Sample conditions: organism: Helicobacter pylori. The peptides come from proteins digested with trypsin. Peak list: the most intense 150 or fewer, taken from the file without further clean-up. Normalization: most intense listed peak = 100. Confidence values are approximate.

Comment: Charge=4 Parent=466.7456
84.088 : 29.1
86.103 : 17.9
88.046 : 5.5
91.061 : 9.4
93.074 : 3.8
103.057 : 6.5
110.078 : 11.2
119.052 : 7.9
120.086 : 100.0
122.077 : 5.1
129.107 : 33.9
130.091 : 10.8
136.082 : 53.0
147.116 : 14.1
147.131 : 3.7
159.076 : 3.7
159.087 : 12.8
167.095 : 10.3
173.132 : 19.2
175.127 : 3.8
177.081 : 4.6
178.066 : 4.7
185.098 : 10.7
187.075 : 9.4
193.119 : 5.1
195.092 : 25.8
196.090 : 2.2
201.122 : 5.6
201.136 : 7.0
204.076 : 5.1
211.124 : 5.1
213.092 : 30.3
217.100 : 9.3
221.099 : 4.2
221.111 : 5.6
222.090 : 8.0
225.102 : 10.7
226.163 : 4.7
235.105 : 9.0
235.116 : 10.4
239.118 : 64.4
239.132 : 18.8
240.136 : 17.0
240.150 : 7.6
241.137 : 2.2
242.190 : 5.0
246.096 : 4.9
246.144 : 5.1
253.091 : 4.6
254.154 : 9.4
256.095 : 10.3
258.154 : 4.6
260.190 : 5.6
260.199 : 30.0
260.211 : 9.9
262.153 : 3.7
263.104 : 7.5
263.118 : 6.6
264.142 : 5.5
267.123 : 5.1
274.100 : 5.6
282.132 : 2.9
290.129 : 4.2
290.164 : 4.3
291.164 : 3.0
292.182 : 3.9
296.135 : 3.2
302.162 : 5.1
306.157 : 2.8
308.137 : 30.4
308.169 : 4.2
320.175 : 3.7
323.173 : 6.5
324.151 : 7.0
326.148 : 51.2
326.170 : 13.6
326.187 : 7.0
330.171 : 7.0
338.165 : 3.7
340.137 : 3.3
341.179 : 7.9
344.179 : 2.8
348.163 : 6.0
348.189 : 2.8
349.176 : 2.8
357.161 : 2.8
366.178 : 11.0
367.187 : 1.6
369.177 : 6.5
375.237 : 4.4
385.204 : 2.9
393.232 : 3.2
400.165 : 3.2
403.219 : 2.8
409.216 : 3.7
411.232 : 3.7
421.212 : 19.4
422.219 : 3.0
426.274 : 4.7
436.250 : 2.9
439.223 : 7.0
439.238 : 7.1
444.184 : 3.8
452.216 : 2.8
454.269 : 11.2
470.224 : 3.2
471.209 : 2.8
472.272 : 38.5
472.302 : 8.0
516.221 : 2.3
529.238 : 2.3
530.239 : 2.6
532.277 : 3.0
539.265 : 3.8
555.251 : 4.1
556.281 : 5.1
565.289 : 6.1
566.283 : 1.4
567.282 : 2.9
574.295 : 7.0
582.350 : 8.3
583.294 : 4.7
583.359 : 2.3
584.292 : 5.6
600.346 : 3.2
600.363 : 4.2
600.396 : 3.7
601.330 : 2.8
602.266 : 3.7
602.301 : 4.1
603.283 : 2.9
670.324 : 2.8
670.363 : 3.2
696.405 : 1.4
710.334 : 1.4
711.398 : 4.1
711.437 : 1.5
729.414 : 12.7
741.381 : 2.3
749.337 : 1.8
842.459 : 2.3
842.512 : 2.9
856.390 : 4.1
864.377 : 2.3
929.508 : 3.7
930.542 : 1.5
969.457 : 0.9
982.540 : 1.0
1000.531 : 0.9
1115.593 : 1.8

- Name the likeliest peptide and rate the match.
  THSLYFDASLEKPDLK [very high]

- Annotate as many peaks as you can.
  130.09 -> y1-NH3, 147.12 -> y1, 211.12 -> a2, 221.10 -> b2-H2O, 239.12 -> b2, 242.19 -> y2-H2O, 260.20 -> y2, 292.18 -> y5-NH3++, 308.14 -> b3-H2O, 326.15 -> b3, 326.17 -> internal PDL, 330.17 -> internal SLE, 341.18 -> internal KPD, 366.18 -> b6-H2O++, 375.24 -> y3, 411.23 -> a4, 421.21 -> b4-H2O, 422.22 -> b4-H2O 13C, 439.22 -> b4, 454.27 -> y4-H2O, 470.22 -> internal EKPD, 472.27 -> y4, 574.30 -> a5, 582.35 -> y5-H2O, 583.36 -> y5-H2O 13C, 584.29 -> b5-H2O, 600.36 -> y5, 602.30 -> b5, 711.40 -> y6-H2O, 729.41 -> y6, 749.34 -> b6, 842.51 -> y7, 864.38 -> b7, 929.51 -> y8, 982.54 -> y9-H2O, 1115.59 -> y10

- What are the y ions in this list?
  y1, y2, y3, y4, y5, y6, y7, y8 and y10.

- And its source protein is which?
  Peptidylprolyl isomerase (B0X56_00210, A0ABD6QZ65, Helicobacter pylori), residues 229 to 244.

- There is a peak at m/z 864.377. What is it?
  m/z 864.377 represents b7, namely the first 7 residues (THSLYFD), charge 1+.

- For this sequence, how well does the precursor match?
  The theoretical value, m/z 466.7426, yields a relative error of +6.4 ppm.